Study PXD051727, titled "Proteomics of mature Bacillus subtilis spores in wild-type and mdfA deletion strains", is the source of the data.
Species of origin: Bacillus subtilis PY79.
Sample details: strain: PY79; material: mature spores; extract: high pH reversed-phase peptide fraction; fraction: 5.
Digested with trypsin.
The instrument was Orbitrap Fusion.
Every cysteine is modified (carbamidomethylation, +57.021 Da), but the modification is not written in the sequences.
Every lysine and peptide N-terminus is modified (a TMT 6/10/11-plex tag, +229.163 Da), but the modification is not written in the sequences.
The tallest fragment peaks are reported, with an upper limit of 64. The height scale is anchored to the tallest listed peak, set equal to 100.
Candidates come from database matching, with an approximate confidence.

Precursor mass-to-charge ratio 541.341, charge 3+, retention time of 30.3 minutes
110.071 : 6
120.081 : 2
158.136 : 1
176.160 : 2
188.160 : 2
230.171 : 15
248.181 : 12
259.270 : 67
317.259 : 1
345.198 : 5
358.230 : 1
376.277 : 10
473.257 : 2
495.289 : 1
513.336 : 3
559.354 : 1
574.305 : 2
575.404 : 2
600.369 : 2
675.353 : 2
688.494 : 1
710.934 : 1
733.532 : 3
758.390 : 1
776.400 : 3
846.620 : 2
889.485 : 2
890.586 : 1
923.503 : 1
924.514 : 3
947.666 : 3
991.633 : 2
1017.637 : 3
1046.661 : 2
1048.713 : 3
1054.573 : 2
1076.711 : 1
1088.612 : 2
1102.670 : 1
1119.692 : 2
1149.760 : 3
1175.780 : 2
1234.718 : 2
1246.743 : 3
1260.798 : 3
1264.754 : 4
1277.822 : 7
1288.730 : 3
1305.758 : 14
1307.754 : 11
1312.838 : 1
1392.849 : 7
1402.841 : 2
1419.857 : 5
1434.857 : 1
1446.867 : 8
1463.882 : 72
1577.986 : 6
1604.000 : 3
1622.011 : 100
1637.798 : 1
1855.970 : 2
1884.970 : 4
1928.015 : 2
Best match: DQTTTIKK - good, 90%
Modified residues: only the fixed ones; Chemical formula: C63[13C]12H131N14[15N]3O21; Monoisotopic mass: 1621.0019 Da; Share of listed intensity explained: 38%; Bonds covered: 7 of 7; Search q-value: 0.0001; Organism: Bacillus subtilis; Measured neutral mass: 1621.001 Da; Residues whose order the peaks leave open: none
Assignments: precursor = 1622.01, tag ion = 230.17, y(1) = 376.28, y(7) = 1277.82, b(1) = 345.20, y(4) = 947.67, y(5) = 1048.71, y(6) = 1149.76, b(7) = 1246.74, y(2) = 733.53, b(5) = 776.40, y(7)-NH3 = 1260.80, y(3) = 846.62, b(2) = 473.26, b(6) = 889.49, b(4) = 675.35, b(3) = 574.31, b(5)-H2O = 758.39